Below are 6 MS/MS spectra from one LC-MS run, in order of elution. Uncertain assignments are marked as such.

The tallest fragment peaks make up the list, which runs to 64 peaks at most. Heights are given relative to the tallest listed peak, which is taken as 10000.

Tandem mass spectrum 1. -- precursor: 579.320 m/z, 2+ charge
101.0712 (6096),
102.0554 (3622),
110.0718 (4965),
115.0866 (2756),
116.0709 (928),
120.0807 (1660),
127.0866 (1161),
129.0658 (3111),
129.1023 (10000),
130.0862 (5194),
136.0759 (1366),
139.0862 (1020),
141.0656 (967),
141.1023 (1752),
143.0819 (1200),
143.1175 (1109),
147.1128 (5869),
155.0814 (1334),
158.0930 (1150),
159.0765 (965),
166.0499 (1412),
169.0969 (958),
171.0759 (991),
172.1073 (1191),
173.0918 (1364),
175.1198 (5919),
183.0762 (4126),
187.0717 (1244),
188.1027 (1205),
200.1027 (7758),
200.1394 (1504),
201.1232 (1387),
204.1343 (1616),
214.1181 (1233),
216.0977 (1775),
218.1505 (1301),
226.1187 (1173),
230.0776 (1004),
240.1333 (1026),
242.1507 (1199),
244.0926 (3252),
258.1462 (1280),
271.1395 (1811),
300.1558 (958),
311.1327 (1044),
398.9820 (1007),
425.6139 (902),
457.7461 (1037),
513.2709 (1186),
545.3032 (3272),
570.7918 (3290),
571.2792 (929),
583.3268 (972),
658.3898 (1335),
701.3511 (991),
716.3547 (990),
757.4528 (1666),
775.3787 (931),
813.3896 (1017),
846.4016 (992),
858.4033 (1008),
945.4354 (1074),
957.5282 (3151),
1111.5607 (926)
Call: AQAEVIAQQAK via the M+1 peak
Confidence in the match: 0.99
Peak labels:
101.0712 (6096) <Imm-Q>,
102.0554 (3622) <Imm-E>,
110.0718 (4965) <none>,
115.0866 (2756) <none>,
116.0709 (928) <none>,
120.0807 (1660) <none>,
127.0866 (1161) <none>,
129.0658 (3111) <none>,
129.1023 (10000) <y1-H2O>,
130.0862 (5194) <y1-NH3>,
136.0759 (1366) <none>,
139.0862 (1020) <none>,
141.0656 (967) <none>,
141.1023 (1752) <none>,
143.0819 (1200) <none>,
143.1175 (1109) <none>,
147.1128 (5869) <y1>,
155.0814 (1334) <none>,
158.0930 (1150) <none>,
159.0765 (965) <none>,
166.0499 (1412) <none>,
169.0969 (958) <none>,
171.0759 (991) <none>,
172.1073 (1191) <a2>,
173.0918 (1364) <none>,
175.1198 (5919) <none>,
183.0762 (4126) <b2-NH3>,
187.0717 (1244) <none>,
188.1027 (1205) <none>,
200.1027 (7758) <b2>,
200.1394 (1504) <y2-H2O>,
201.1232 (1387) <y2-NH3>,
204.1343 (1616) <none>,
214.1181 (1233) <none>,
216.0977 (1775) <none>,
218.1505 (1301) <y2>,
226.1187 (1173) <none>,
230.0776 (1004) <none>,
240.1333 (1026) <none>,
242.1507 (1199) <none>,
244.0926 (3252) <none>,
258.1462 (1280) <none>,
271.1395 (1811) <b3>,
300.1558 (958) <AEV internal>,
311.1327 (1044) <none>,
398.9820 (1007) <none>,
425.6139 (902) <none>,
457.7461 (1037) <none>,
513.2709 (1186) <none>,
545.3032 (3272) <y5>,
570.7918 (3290) <none>,
571.2792 (929) <none>,
583.3268 (972) <none>,
658.3898 (1335) <y6>,
701.3511 (991) <none>,
716.3547 (990) <none>,
757.4528 (1666) <y7>,
775.3787 (931) <none>,
813.3896 (1017) <none>,
846.4016 (992) <none>,
858.4033 (1008) <none>,
945.4354 (1074) <none>,
957.5282 (3151) <y9>,
1111.5607 (926) <none>

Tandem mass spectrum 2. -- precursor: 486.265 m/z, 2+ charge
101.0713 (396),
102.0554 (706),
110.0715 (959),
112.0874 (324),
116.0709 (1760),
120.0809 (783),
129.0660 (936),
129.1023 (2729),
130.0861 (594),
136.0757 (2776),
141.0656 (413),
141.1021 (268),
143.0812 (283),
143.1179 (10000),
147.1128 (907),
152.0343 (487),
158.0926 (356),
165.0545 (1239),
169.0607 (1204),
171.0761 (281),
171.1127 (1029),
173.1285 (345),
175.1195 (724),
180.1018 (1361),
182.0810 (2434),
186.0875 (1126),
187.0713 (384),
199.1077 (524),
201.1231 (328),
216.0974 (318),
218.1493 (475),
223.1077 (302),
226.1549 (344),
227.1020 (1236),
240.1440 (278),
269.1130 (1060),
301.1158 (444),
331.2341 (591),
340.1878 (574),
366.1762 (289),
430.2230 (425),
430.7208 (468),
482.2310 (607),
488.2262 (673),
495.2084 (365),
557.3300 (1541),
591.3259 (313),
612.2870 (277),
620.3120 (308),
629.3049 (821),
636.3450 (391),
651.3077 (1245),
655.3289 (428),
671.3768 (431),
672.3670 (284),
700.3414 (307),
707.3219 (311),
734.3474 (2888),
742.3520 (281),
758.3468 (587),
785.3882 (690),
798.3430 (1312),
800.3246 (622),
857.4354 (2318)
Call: IGENPELAK via the M+1 peak
Confidence in the match: 0.99
Peak labels:
101.0713 (396) <none>,
102.0554 (706) <Imm-E>,
110.0715 (959) <none>,
112.0874 (324) <none>,
116.0709 (1760) <none>,
120.0809 (783) <none>,
129.0660 (936) <none>,
129.1023 (2729) <y1-H2O>,
130.0861 (594) <y1-NH3>,
136.0757 (2776) <none>,
141.0656 (413) <none>,
141.1021 (268) <none>,
143.0812 (283) <none>,
143.1179 (10000) <a2>,
147.1128 (907) <y1>,
152.0343 (487) <none>,
158.0926 (356) <none>,
165.0545 (1239) <none>,
169.0607 (1204) <none>,
171.0761 (281) <none>,
171.1127 (1029) <b2>,
173.1285 (345) <none>,
175.1195 (724) <none>,
180.1018 (1361) <none>,
182.0810 (2434) <none>,
186.0875 (1126) <none>,
187.0713 (384) <none>,
199.1077 (524) <none>,
201.1231 (328) <y2-NH3>,
216.0974 (318) <none>,
218.1493 (475) <y2>,
223.1077 (302) <none>,
226.1549 (344) <none>,
227.1020 (1236) <none>,
240.1440 (278) <none>,
269.1130 (1060) <none>,
301.1158 (444) <GEN internal>,
331.2341 (591) <y3>,
340.1878 (574) <PEL internal>,
366.1762 (289) <none>,
430.2230 (425) <none>,
430.7208 (468) <none>,
482.2310 (607) <none>,
488.2262 (673) <none>,
495.2084 (365) <none>,
557.3300 (1541) <y5>,
591.3259 (313) <none>,
612.2870 (277) <none>,
620.3120 (308) <none>,
629.3049 (821) <none>,
636.3450 (391) <none>,
651.3077 (1245) <none>,
655.3289 (428) <none>,
671.3768 (431) <y6>,
672.3670 (284) <none>,
700.3414 (307) <none>,
707.3219 (311) <none>,
734.3474 (2888) <none>,
742.3520 (281) <none>,
758.3468 (587) <none>,
785.3882 (690) <none>,
798.3430 (1312) <none>,
800.3246 (622) <none>,
857.4354 (2318) <y8>

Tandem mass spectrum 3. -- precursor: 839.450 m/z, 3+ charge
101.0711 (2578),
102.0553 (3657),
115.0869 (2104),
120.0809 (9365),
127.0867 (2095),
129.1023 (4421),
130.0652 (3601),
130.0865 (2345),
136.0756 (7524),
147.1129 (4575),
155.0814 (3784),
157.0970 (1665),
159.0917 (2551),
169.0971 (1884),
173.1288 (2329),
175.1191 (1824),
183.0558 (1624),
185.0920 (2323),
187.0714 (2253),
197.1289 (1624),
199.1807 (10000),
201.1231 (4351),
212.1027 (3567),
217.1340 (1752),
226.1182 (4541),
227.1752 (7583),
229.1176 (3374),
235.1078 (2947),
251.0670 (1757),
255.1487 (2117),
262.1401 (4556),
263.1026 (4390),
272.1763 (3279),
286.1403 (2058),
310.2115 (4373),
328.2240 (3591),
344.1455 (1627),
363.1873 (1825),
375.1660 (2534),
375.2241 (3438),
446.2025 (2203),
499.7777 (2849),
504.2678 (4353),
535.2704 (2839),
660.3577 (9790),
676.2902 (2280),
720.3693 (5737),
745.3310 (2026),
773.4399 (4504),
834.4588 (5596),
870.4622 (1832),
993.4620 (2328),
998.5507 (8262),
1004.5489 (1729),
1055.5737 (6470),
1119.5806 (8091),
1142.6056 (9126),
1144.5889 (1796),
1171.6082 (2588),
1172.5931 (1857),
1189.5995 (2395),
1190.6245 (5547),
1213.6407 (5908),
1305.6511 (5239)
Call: LLTVSPNYATEIASGPQLGVELDK via the M+1 peak
Confidence in the match: 0.99
Peak labels:
101.0711 (2578) <Imm-Q>,
102.0553 (3657) <Imm-E>,
115.0869 (2104) <none>,
120.0809 (9365) <none>,
127.0867 (2095) <GP-CO internal>,
129.1023 (4421) <y1-H2O>,
130.0652 (3601) <none>,
130.0865 (2345) <y1-NH3>,
136.0756 (7524) <Imm-Y>,
147.1129 (4575) <y1>,
155.0814 (3784) <GP internal>,
157.0970 (1665) <GV internal>,
159.0917 (2551) <none>,
169.0971 (1884) <none>,
173.1288 (2329) <TV-CO internal>,
175.1191 (1824) <none>,
183.0558 (1624) <none>,
185.0920 (2323) <SP internal>,
187.0714 (2253) <none>,
197.1289 (1624) <none>,
199.1807 (10000) <a2>,
201.1231 (4351) <TV internal>,
212.1027 (3567) <PN internal>,
217.1340 (1752) <none>,
226.1182 (4541) <PQ internal>,
227.1752 (7583) <b2>,
229.1176 (3374) <VE internal>,
235.1078 (2947) <YA internal>,
251.0670 (1757) <none>,
255.1487 (2117) <none>,
262.1401 (4556) <y2>,
263.1026 (4390) <none>,
272.1763 (3279) <none>,
286.1403 (2058) <GVE internal>,
310.2115 (4373) <b3-H2O>,
328.2240 (3591) <b3>,
344.1455 (1627) <none>,
363.1873 (1825) <none>,
375.1660 (2534) <PNY internal>,
375.2241 (3438) <y3>,
446.2025 (2203) <PNYA internal>,
499.7777 (2849) <y9(2+)>,
504.2678 (4353) <y4>,
535.2704 (2839) <none>,
660.3577 (9790) <y6>,
676.2902 (2280) <PNYATE internal>,
720.3693 (5737) <none>,
745.3310 (2026) <none>,
773.4399 (4504) <y7>,
834.4588 (5596) <none>,
870.4622 (1832) <none>,
993.4620 (2328) <none>,
998.5507 (8262) <y9>,
1004.5489 (1729) <none>,
1055.5737 (6470) <y10>,
1119.5806 (8091) <none>,
1142.6056 (9126) <y11>,
1144.5889 (1796) <none>,
1171.6082 (2588) <b11-H2O>,
1172.5931 (1857) <b11-NH3>,
1189.5995 (2395) <b11>,
1190.6245 (5547) <none>,
1213.6407 (5908) <y12>,
1305.6511 (5239) <none>

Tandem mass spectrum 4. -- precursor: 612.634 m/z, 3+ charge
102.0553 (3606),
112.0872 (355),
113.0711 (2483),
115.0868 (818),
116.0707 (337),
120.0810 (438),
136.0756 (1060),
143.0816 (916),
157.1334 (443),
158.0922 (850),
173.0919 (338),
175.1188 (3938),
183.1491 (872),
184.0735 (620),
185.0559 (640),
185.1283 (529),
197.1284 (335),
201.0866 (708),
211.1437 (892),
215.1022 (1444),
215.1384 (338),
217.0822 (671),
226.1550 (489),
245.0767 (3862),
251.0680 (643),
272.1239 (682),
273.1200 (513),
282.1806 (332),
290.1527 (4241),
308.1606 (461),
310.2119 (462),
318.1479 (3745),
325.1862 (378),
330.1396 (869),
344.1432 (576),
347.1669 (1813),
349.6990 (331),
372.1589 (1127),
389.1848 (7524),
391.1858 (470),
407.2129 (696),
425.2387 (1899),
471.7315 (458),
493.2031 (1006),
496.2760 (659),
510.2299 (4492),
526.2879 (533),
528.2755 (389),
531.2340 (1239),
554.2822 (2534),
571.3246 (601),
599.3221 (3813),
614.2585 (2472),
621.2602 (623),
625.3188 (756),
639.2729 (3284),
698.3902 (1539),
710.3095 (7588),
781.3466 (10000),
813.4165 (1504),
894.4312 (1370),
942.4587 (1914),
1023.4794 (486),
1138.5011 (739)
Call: (cam)-M(ox)IAPLVDEIAAEYGDR
Confidence in the match: 0.70
Peak labels:
102.0553 (3606) <Imm-E>,
112.0872 (355) <Imm-R-NH3>,
113.0711 (2483) <none>,
115.0868 (818) <AA-CO internal>,
116.0707 (337) <none>,
120.0810 (438) <none>,
136.0756 (1060) <Imm-Y>,
143.0816 (916) <AA internal>,
157.1334 (443) <IA-CO internal>,
158.0922 (850) <y1-NH3>,
173.0919 (338) <AE-CO internal>,
175.1188 (3938) <y1>,
183.1491 (872) <PL-CO internal>,
184.0735 (620) <none>,
185.0559 (640) <none>,
185.1283 (529) <IA internal>,
197.1284 (335) <none>,
201.0866 (708) <AE internal>,
211.1437 (892) <PL internal>,
215.1022 (1444) <VD internal>,
215.1384 (338) <none>,
217.0822 (671) <DE-CO internal>,
226.1550 (489) <none>,
245.0767 (3862) <DE internal>,
251.0680 (643) <none>,
272.1239 (682) <AAE internal>,
273.1200 (513) <y2-NH3>,
282.1806 (332) <IAP internal>,
290.1527 (4241) <a2>,
308.1606 (461) <none>,
310.2119 (462) <PLV internal>,
318.1479 (3745) <b2>,
325.1862 (378) <b3-CH4SO>,
330.1396 (869) <y3-NH3>,
344.1432 (576) <VDE internal>,
347.1669 (1813) <y3>,
349.6990 (331) <none>,
372.1589 (1127) <none>,
389.1848 (7524) <b3>,
391.1858 (470) <none>,
407.2129 (696) <none>,
425.2387 (1899) <PLVD internal>,
471.7315 (458) <none>,
493.2031 (1006) <y4-NH3>,
496.2760 (659) <none>,
510.2299 (4492) <y4>,
526.2879 (533) <none>,
528.2755 (389) <none>,
531.2340 (1239) <none>,
554.2822 (2534) <PLVDE internal>,
571.3246 (601) <a5>,
599.3221 (3813) <b5>,
614.2585 (2472) <none>,
621.2602 (623) <y5-H2O>,
625.3188 (756) <none>,
639.2729 (3284) <y5>,
698.3902 (1539) <b6>,
710.3095 (7588) <y6>,
781.3466 (10000) <y7>,
813.4165 (1504) <b7>,
894.4312 (1370) <y8>,
942.4587 (1914) <b8>,
1023.4794 (486) <y9>,
1138.5011 (739) <y10>

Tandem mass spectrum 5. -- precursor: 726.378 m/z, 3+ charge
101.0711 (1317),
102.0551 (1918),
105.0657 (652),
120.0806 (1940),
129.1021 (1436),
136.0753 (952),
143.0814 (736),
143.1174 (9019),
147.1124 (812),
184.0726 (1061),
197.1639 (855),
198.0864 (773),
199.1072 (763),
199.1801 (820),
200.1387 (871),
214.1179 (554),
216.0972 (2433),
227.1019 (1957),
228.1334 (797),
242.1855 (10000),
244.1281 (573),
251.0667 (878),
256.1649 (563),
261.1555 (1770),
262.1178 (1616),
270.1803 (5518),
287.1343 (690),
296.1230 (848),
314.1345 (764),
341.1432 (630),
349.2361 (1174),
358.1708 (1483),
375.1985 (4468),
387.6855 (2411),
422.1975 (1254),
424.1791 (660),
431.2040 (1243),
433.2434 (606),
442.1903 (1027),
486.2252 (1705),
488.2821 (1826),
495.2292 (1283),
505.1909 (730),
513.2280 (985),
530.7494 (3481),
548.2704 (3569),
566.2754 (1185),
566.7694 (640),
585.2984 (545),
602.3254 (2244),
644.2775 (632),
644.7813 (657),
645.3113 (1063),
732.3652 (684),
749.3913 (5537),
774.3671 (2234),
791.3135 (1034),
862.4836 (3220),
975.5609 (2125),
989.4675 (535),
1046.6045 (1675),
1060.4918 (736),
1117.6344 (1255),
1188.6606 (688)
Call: (cam)-LVYDPESQAAALIFNINNK
Confidence in the match: 0.70
Peak labels:
101.0711 (1317) <Imm-Q>,
102.0551 (1918) <Imm-E>,
105.0657 (652) <none>,
120.0806 (1940) <Imm-F>,
129.1021 (1436) <y1-H2O>,
136.0753 (952) <Imm-Y>,
143.0814 (736) <AA internal>,
143.1174 (9019) <a1>,
147.1124 (812) <y1>,
184.0726 (1061) <none>,
197.1639 (855) <none>,
198.0864 (773) <SQ-H2O internal>,
199.1072 (763) <PE-CO internal>,
199.1801 (820) <none>,
200.1387 (871) <NI-CO internal>,
214.1179 (554) <AAA internal>,
216.0972 (2433) <SQ internal>,
227.1019 (1957) <PE internal>,
228.1334 (797) <NI internal>,
242.1855 (10000) <a2>,
244.1281 (573) <y2-NH3>,
251.0667 (878) <none>,
256.1649 (563) <AAL internal>,
261.1555 (1770) <y2>,
262.1178 (1616) <FN internal>,
270.1803 (5518) <b2>,
287.1343 (690) <SQA internal>,
296.1230 (848) <PES-H2O internal>,
314.1345 (764) <PES internal>,
341.1432 (630) <none>,
349.2361 (1174) <none>,
358.1708 (1483) <y3-NH3>,
375.1985 (4468) <y3>,
387.6855 (2411) <none>,
422.1975 (1254) <none>,
424.1791 (660) <none>,
431.2040 (1243) <none>,
433.2434 (606) <b3>,
442.1903 (1027) <PESQ internal>,
486.2252 (1705) <none>,
488.2821 (1826) <y4>,
495.2292 (1283) <none>,
505.1909 (730) <YDPE internal>,
513.2280 (985) <PESQA internal>,
530.7494 (3481) <none>,
548.2704 (3569) <b4>,
566.2754 (1185) <none>,
566.7694 (640) <none>,
585.2984 (545) <y5-NH3>,
602.3254 (2244) <y5>,
644.2775 (632) <none>,
644.7813 (657) <none>,
645.3113 (1063) <none>,
732.3652 (684) <y6-NH3>,
749.3913 (5537) <y6>,
774.3671 (2234) <b6>,
791.3135 (1034) <none>,
862.4836 (3220) <y7>,
975.5609 (2125) <y8>,
989.4675 (535) <none>,
1046.6045 (1675) <y9>,
1060.4918 (736) <b9>,
1117.6344 (1255) <y10>,
1188.6606 (688) <none>

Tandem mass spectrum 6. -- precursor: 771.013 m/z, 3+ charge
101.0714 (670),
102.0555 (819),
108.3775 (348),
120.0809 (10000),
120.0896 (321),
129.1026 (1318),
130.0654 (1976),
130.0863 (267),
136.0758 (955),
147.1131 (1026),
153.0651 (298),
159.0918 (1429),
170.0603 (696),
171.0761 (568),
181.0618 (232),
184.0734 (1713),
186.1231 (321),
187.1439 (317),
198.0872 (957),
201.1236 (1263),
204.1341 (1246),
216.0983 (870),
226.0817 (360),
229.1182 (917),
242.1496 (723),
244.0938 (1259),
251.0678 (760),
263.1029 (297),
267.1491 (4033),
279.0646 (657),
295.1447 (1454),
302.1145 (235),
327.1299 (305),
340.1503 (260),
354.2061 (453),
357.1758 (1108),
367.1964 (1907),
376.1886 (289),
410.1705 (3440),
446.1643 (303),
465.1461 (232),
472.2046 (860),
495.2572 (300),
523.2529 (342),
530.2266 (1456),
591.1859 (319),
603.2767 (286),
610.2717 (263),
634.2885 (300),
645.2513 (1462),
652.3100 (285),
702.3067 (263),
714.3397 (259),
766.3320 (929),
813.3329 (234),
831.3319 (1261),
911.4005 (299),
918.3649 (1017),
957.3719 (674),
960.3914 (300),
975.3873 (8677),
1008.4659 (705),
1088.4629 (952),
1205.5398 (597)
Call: FFDLQDLENTIGSWDM(diox)YGK
Confidence in the match: 0.90
Peak labels:
101.0714 (670) <Imm-Q>,
102.0555 (819) <Imm-E>,
108.3775 (348) <none>,
120.0809 (10000) <Imm-F>,
120.0896 (321) <none>,
129.1026 (1318) <y1-H2O>,
130.0654 (1976) <none>,
130.0863 (267) <y1-NH3>,
136.0758 (955) <Imm-Y>,
147.1131 (1026) <y1>,
153.0651 (298) <none>,
159.0918 (1429) <Imm-W>,
170.0603 (696) <none>,
171.0761 (568) <none>,
181.0618 (232) <none>,
184.0734 (1713) <none>,
186.1231 (321) <y2-H2O>,
187.1439 (317) <none>,
198.0872 (957) <NT-H2O internal>,
201.1236 (1263) <DL-CO internal>,
204.1341 (1246) <y2>,
216.0983 (870) <NT internal>,
226.0817 (360) <none>,
229.1182 (917) <DL internal>,
242.1496 (723) <LQ internal>,
244.0938 (1259) <QD internal>,
251.0678 (760) <DM(diox)-CO internal>,
263.1029 (297) <FD internal>,
267.1491 (4033) <a2>,
279.0646 (657) <DM(diox) internal>,
295.1447 (1454) <b2>,
302.1145 (235) <WD internal>,
327.1299 (305) <none>,
340.1503 (260) <none>,
354.2061 (453) <none>,
357.1758 (1108) <DLQ internal>,
367.1964 (1907) <y3>,
376.1886 (289) <FDL internal>,
410.1705 (3440) <b3>,
446.1643 (303) <GSWD internal>,
465.1461 (232) <WDM(diox) internal>,
472.2046 (860) <DLQD internal>,
495.2572 (300) <a4>,
523.2529 (342) <b4>,
530.2266 (1456) <y4>,
591.1859 (319) <none>,
603.2767 (286) <none>,
610.2717 (263) <none>,
634.2885 (300) <b5-NH3>,
645.2513 (1462) <y5>,
652.3100 (285) <none>,
702.3067 (263) <none>,
714.3397 (259) <none>,
766.3320 (929) <b6>,
813.3329 (234) <none>,
831.3319 (1261) <y6>,
911.4005 (299) <none>,
918.3649 (1017) <y7>,
957.3719 (674) <y8-H2O>,
960.3914 (300) <none>,
975.3873 (8677) <y8>,
1008.4659 (705) <b8>,
1088.4629 (952) <y9>,
1205.5398 (597) <b10-H2O>

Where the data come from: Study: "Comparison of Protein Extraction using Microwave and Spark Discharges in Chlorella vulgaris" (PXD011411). Source organism: Chlorella vulgaris. The study compares protein extraction from the green alga Chlorella vulgaris by classical microwave treatment and by a self-developed spark discharge (plasma), and looks at protein modifications to judge which method is gentler. Proteins were recovered from the supernatant and the pellet, processed either directly after treatment or after 2 h incubation on ice. Sample conditions: material: whole cells; treatment: spark discharge; extract: pellet; time: directly processed. enzyme=trypsin. Acquired on Q Exactive with HCD.